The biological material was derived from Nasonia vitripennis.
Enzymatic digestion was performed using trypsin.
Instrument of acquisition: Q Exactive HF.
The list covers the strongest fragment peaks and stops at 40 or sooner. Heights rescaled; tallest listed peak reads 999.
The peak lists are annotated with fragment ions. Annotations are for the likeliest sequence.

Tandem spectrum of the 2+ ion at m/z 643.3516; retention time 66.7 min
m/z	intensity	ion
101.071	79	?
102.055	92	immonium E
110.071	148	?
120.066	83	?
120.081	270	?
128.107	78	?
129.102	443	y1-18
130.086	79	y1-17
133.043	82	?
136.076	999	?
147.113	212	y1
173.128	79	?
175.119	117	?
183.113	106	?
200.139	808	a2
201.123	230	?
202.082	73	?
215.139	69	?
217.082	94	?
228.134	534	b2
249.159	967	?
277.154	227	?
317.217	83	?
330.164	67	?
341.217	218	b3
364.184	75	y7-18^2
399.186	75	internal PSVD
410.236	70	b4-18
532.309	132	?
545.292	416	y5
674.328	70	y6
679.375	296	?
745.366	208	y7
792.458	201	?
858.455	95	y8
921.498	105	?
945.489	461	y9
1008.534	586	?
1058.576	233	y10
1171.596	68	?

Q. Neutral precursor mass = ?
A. Result 1284.689 Da; calc: (m/z − 1.00728) × 2.

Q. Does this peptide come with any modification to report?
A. Negative.

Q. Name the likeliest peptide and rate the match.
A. NLLSLAEPSVDK (prob. 99%)

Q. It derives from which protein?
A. Phosphodiesterase (A0A7M7M1P5), residues 612 to 623 (shared; other genes: 9).

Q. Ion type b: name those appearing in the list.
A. b2 and b3.

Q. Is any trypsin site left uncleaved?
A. Missed sites: 0.

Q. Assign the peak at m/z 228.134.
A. The annotation at m/z 228.134 is b2, which stands for the first 2 residues (NL), charge 1+.